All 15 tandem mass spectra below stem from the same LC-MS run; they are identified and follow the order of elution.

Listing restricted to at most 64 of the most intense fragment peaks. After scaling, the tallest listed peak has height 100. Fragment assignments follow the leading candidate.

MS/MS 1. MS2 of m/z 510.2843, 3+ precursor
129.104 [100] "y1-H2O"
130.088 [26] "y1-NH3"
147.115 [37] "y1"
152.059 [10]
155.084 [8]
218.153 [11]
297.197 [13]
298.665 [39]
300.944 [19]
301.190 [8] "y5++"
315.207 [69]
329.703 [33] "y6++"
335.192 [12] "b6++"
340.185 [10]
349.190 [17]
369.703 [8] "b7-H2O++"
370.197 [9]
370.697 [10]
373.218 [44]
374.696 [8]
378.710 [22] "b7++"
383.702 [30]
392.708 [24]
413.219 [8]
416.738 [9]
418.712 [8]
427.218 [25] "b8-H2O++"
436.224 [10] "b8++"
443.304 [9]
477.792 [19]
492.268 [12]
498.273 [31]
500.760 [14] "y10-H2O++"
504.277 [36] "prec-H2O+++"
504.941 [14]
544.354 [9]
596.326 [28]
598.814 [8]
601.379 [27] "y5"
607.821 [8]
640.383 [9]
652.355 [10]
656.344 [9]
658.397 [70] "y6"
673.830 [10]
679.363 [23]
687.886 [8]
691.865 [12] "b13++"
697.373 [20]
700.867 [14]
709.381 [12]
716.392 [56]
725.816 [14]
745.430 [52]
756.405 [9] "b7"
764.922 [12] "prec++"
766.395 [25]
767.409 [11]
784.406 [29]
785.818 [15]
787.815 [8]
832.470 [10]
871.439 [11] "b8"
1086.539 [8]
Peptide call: LFIHGTSDGFIPPK (fairly confident)

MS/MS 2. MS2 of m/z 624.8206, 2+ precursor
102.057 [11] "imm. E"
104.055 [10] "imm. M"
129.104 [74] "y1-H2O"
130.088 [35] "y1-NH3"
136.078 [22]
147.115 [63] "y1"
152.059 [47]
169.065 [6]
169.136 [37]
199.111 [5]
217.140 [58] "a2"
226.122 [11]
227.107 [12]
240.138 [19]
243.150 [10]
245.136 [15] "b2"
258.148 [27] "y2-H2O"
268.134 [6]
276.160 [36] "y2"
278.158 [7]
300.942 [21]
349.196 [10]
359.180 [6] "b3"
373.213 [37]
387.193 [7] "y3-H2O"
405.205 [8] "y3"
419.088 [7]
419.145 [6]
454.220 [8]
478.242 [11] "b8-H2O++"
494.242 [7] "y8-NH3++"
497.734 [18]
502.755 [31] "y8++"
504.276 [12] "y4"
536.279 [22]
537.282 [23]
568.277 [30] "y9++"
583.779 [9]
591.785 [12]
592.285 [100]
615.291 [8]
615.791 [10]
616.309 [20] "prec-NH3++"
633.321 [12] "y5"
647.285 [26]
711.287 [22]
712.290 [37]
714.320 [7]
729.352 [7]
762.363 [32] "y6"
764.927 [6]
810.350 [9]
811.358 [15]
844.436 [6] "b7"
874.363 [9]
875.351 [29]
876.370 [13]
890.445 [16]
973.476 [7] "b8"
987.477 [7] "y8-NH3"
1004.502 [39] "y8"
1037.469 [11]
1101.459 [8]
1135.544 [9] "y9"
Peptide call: LMNKEEVEEK (confident)
Protein's organism: Carnobacterium divergens

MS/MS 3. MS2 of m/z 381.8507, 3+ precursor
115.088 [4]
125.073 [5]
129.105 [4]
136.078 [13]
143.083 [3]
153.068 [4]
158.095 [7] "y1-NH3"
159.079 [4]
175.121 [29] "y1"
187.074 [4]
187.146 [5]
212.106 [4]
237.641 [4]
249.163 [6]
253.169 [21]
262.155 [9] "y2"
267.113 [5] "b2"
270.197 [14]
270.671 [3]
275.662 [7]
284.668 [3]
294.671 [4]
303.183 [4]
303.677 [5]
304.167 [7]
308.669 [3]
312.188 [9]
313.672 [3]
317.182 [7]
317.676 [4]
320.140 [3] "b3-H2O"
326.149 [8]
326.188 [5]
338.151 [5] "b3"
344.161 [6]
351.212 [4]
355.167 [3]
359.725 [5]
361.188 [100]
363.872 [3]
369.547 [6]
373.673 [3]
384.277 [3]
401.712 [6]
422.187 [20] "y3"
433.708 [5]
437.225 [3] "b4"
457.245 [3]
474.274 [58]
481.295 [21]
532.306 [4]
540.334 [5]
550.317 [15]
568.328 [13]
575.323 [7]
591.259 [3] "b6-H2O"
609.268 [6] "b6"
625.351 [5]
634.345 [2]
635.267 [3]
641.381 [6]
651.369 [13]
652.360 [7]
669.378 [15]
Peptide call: EHAVGDIC(+57.02)SR (fairly confident)
Protein's organism: Carnobacterium divergens

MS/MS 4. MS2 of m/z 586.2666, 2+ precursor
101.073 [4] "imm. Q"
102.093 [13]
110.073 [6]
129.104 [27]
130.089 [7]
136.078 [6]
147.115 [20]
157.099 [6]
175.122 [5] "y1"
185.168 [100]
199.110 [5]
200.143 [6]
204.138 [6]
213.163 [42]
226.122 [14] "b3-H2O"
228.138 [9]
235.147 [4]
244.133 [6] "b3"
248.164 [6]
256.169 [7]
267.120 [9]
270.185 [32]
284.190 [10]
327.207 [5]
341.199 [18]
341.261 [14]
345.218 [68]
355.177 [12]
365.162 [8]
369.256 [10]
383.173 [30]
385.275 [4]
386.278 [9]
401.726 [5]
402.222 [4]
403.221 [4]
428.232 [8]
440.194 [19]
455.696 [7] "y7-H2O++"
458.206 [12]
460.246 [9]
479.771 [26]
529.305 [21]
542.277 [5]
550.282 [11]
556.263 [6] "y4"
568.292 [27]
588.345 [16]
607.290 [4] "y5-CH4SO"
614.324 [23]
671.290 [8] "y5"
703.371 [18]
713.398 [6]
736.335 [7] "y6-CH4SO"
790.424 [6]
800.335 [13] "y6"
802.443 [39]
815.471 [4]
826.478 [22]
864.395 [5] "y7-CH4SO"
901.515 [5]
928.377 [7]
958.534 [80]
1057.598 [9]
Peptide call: GSVQEDSFM(+15.99)R (fairly confident)
Protein's organism: Carnobacterium divergens
Another precursor seems to contribute: IVGVVDKDPTK, charge 2, m/z 585.85; its peaks: y1 = 147.12, b2 = 213.16, y2 = 248.16, b3 = 270.19, y3 = 345.22, b4 = 369.26, y4 = 460.25, y5 = 588.35, y6 = 703.37, y7 = 802.44, b8 = 826.48, y8 = 901.52, y9 = 958.53, y10 = 1057.60

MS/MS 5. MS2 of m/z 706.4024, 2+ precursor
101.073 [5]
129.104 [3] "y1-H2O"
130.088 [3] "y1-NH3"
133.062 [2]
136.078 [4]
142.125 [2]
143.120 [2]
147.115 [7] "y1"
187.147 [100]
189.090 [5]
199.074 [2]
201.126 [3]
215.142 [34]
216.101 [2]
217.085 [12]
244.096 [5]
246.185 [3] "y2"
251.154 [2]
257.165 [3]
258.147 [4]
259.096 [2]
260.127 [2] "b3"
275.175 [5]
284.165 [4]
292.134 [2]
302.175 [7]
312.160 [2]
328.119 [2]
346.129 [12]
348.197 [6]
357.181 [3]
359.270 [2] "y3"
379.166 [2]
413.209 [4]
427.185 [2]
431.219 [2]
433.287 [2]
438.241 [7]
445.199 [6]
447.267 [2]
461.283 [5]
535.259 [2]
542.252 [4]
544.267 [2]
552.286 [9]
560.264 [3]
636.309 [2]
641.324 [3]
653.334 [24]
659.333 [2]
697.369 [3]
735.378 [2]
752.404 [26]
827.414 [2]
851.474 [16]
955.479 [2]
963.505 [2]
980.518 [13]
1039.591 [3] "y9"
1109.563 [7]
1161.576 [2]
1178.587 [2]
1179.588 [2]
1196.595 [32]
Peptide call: TGTITEDHVVLVK (fairly confident)
Protein's organism: Carnobacterium divergens

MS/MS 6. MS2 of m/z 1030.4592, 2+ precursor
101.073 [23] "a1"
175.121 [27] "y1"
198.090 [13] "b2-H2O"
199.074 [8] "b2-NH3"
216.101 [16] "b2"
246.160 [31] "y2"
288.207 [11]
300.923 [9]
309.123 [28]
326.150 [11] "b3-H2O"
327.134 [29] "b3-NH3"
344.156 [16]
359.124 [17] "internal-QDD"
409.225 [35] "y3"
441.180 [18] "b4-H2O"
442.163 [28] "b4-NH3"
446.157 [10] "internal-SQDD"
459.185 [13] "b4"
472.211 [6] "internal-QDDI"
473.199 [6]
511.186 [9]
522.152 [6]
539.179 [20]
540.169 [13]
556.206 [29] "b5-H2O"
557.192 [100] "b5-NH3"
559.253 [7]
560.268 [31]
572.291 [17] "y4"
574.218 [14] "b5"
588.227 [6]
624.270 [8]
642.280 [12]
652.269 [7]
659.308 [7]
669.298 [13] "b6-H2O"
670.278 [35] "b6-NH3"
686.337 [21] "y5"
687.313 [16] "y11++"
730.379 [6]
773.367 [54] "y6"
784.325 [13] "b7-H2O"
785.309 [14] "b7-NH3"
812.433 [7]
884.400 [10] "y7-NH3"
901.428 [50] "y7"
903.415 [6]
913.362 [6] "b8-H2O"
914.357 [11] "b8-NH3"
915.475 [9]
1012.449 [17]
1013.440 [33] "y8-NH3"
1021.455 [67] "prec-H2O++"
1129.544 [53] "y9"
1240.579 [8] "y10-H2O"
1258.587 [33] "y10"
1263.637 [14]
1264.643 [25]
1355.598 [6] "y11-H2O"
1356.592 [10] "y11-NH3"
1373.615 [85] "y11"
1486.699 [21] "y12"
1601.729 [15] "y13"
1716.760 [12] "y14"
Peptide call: QSQDDIDEVEQSNYYAR (confident)
Protein's organism: Carnobacterium divergens

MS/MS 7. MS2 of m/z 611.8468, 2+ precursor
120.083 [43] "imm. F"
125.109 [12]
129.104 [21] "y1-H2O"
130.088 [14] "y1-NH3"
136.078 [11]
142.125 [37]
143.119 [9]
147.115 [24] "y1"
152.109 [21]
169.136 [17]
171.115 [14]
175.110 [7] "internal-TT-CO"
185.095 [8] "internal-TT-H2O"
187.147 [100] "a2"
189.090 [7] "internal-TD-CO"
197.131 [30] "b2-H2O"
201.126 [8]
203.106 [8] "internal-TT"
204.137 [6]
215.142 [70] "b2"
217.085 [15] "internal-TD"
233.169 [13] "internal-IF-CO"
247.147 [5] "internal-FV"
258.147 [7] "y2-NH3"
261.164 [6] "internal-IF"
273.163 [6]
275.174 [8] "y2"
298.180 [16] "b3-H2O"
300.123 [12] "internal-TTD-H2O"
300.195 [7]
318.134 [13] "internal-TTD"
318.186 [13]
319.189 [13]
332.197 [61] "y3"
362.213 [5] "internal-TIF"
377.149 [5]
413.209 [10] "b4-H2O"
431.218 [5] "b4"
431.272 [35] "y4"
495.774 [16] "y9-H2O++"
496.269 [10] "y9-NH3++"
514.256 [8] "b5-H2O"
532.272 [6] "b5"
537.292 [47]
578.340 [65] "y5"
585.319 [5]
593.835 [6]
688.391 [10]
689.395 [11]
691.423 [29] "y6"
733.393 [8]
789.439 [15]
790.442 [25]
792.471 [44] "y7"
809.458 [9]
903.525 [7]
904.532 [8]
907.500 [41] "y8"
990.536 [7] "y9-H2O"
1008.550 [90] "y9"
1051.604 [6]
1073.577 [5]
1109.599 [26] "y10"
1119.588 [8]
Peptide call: LTTDTIFVGQK (confident)

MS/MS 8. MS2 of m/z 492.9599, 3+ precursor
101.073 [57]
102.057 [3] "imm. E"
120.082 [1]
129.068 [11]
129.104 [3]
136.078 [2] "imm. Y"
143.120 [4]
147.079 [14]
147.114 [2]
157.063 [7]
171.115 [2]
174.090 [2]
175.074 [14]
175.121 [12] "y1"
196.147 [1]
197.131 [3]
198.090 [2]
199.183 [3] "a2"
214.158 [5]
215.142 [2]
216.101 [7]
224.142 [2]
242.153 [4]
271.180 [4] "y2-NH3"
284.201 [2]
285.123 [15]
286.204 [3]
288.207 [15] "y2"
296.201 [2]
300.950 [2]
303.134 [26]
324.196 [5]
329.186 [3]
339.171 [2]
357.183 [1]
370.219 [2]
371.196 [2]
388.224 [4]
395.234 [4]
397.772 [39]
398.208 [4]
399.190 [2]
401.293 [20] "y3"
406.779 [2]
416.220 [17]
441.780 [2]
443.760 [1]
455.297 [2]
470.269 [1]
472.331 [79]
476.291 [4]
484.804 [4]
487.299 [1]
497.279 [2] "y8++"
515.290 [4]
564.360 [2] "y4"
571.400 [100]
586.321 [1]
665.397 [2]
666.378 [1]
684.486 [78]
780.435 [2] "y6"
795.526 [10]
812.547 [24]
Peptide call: LLKENVDTYLLR (fairly confident)
Another precursor seems to contribute: SSQLVAIIR, charge 2, m/z 493.81; its peaks: b2 = 175.07, b3 = 303.13, b4 = 416.22, y4 = 472.33, b5 = 515.29, y5 = 571.40, y6 = 684.49, y7 = 812.55

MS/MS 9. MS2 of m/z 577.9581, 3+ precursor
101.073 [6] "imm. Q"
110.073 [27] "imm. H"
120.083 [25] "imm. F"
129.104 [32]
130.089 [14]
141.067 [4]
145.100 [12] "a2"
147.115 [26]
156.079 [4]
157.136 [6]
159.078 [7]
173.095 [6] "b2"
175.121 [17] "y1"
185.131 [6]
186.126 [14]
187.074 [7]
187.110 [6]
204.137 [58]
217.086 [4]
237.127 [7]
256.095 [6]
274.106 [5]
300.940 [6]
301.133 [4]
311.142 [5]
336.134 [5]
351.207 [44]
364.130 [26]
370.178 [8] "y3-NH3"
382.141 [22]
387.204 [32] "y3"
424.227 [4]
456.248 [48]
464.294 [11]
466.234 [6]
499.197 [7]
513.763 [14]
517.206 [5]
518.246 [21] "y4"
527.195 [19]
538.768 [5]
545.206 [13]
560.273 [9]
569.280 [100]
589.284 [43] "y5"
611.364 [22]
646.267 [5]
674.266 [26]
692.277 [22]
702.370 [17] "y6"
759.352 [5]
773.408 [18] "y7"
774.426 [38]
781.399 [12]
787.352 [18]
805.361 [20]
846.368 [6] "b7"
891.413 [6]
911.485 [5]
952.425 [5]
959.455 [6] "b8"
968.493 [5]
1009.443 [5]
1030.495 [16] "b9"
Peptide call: TAQFHC(+57.02)TLALAMPDR (confident)
Protein's organism: Carnobacterium divergens
Another precursor seems to contribute: EDHYFIFGK, charge 2, m/z 578.29; its peaks: y1 = 147.12, y2 = 204.14, y3 = 351.21, b3 = 382.14, y4 = 464.29, b4 = 545.21, y5 = 611.36, b5 = 692.28, y6 = 774.43, b6 = 805.36, y7 = 911.49

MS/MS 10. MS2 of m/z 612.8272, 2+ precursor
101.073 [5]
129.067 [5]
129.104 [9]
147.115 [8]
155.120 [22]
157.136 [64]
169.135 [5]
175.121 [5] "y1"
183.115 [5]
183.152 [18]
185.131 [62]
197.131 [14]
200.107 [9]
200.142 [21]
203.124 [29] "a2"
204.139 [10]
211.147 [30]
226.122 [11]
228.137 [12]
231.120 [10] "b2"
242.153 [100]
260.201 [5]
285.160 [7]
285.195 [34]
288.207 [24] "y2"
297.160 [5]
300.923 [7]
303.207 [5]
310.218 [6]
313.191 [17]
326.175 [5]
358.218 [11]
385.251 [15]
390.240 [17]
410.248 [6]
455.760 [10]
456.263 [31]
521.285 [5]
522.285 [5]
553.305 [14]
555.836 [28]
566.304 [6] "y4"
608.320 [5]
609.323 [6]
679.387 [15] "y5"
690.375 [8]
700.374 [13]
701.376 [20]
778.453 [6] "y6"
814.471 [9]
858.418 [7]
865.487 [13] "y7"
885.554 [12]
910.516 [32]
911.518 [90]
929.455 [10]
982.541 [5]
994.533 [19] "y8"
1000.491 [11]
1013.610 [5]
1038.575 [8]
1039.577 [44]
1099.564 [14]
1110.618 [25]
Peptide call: VMESVLYDIR (fairly confident)
Another precursor seems to contribute: IAGAPLFYSVGK, charge 2, m/z 611.85; its peaks: y1 = 147.12, b2 = 185.13, y2 = 204.14, b3 = 242.15, y3 = 303.21, b4 = 313.19, y4 = 390.24, b5 = 410.25, y5 = 553.31, y6 = 700.37, y8 = 910.52, y10 = 1038.58

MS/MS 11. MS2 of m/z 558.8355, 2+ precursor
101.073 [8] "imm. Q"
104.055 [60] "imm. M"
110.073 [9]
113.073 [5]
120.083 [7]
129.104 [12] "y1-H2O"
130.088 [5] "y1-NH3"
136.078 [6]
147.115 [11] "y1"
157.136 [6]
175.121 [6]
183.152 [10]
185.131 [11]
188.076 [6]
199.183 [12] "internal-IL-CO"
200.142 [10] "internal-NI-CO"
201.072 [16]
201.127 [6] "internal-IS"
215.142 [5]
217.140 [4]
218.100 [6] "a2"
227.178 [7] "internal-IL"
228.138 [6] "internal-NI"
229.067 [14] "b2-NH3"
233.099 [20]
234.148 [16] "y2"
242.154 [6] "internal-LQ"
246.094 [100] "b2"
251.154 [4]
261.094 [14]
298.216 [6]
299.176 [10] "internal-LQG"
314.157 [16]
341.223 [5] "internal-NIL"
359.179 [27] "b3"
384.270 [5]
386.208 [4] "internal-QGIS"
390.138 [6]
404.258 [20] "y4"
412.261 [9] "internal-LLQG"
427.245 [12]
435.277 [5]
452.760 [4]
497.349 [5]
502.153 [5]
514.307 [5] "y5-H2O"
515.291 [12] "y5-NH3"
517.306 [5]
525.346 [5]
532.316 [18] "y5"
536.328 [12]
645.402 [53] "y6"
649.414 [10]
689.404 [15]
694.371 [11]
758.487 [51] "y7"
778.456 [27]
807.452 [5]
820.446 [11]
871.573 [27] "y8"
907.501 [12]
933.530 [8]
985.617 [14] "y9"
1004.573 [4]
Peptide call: MNILLQGISK (confident)

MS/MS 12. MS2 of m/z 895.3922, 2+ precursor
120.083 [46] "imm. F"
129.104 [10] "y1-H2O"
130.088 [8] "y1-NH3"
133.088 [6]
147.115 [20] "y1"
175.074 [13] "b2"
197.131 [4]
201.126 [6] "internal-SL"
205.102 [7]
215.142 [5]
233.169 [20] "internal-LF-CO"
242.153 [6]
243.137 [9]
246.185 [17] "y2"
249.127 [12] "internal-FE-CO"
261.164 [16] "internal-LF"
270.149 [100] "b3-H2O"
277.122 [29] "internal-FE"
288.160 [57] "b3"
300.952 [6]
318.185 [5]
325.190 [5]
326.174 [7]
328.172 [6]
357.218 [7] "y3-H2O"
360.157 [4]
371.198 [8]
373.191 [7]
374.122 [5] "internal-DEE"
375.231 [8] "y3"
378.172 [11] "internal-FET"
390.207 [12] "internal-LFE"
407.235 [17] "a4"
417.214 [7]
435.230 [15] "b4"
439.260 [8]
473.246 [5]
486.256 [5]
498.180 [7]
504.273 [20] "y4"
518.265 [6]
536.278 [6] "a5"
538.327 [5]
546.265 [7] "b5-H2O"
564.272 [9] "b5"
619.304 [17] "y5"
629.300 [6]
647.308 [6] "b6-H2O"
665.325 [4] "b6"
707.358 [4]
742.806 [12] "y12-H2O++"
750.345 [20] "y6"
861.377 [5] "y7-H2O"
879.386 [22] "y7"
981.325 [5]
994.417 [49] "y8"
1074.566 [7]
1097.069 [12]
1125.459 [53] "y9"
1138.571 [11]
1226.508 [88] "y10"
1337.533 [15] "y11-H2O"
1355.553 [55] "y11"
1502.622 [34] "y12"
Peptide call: SSLFETMDEMDEEVK (confident)
Protein's organism: Carnobacterium divergens

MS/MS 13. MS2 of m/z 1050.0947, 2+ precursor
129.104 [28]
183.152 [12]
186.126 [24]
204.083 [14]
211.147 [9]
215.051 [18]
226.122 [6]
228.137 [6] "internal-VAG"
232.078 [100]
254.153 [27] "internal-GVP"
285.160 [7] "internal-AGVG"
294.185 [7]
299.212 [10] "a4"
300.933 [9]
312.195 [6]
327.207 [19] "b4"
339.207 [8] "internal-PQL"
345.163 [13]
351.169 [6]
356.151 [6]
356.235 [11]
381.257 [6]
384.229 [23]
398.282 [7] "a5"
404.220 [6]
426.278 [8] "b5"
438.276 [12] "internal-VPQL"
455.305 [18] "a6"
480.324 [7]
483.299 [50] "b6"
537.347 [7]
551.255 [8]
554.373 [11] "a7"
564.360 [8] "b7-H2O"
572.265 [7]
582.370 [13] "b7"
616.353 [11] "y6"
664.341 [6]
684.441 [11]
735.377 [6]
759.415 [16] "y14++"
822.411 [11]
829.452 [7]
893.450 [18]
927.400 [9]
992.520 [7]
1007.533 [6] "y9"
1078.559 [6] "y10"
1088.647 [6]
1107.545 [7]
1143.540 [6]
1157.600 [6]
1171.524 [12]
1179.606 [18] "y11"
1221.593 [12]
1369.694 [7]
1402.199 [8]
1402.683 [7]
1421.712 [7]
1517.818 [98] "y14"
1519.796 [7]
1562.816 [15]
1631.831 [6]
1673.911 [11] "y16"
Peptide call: VVAGVGVPQLTAIYDAAEVAR (fairly confident)
Another precursor seems to contribute: AC(+57.02)IPEESIHSM(+15.99)PFPITVNDVASAIM(+15.99)AADK, charge 3, m/z 1049.52; its peaks: b2 = 232.08, b3 = 345.16, y4 = 404.22, y5 = 551.26, y6 = 664.34, y7 = 735.38, y8 = 822.41, y9 = 893.45, y10 = 992.52, y11 = 1107.55, y12 = 1221.59, y14 = 1421.71

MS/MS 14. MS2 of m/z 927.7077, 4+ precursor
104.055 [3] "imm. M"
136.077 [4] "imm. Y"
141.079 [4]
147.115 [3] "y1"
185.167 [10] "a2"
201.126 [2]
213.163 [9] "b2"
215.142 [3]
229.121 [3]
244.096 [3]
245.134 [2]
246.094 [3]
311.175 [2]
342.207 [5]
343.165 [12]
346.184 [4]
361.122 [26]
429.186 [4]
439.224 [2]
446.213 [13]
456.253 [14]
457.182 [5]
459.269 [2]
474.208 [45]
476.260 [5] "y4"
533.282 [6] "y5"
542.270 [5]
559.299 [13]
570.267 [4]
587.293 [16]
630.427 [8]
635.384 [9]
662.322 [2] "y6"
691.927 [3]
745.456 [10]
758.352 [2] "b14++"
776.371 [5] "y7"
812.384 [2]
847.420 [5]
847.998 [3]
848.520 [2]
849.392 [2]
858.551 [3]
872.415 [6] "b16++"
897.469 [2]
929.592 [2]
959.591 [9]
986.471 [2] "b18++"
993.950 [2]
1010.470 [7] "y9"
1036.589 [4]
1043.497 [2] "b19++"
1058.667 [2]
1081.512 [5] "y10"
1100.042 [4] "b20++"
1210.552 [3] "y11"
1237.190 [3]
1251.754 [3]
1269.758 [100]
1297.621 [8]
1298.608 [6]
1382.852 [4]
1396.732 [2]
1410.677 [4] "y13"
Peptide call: VLMSAVANAEHNYDLDVENLVISEAYANEGPTMK (fairly confident)
Another precursor seems to contribute: MNDLIPNVTINGTVLLK, charge 2, m/z 928.03; its peaks: b2 = 246.09, b3 = 361.12, b4 = 474.21, b5 = 587.29, y6 = 630.43

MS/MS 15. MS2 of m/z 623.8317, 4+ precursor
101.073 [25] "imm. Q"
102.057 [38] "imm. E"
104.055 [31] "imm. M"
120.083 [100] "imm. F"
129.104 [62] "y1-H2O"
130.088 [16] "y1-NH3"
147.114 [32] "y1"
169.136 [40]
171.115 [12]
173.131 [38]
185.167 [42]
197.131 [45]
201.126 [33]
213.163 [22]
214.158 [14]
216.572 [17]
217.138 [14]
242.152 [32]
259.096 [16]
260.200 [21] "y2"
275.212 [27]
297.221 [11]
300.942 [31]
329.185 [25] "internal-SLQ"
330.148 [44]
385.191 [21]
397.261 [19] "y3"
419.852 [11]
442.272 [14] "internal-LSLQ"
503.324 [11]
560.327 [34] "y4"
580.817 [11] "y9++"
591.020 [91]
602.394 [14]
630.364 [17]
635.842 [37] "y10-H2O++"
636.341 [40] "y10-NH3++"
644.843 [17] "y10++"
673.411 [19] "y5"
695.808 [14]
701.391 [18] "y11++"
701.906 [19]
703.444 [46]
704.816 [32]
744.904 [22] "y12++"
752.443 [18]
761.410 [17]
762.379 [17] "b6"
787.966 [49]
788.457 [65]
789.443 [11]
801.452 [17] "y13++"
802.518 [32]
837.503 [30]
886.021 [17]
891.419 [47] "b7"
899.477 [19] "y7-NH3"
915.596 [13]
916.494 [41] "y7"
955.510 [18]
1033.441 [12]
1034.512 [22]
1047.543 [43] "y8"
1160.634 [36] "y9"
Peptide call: VKEEFEELSLQLMQDIYHLK (confident)
Protein's organism: Carnobacterium divergens
Another precursor seems to contribute: VPVATGSLTELVTVLDKK, charge 3, m/z 624.04; its peaks: b2 = 197.13, y2 = 275.21, y4 = 503.32, y5 = 602.39, y6 = 703.44, y7 = 802.52, y8 = 915.60

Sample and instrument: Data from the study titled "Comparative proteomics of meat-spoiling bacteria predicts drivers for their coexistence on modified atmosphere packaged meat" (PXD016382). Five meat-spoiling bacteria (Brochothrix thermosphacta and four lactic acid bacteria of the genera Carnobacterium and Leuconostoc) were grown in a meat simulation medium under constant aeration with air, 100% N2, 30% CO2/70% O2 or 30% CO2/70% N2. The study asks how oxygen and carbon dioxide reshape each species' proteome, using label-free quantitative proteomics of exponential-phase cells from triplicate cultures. Conditions of this sample: material: bacterial cells; medium: meat simulation medium; time: exponential growth phase. The peptides result from digestion with trypsin. Tandem mass spectra were obtained on Q Exactive HF-X by means of HCD fragmentation.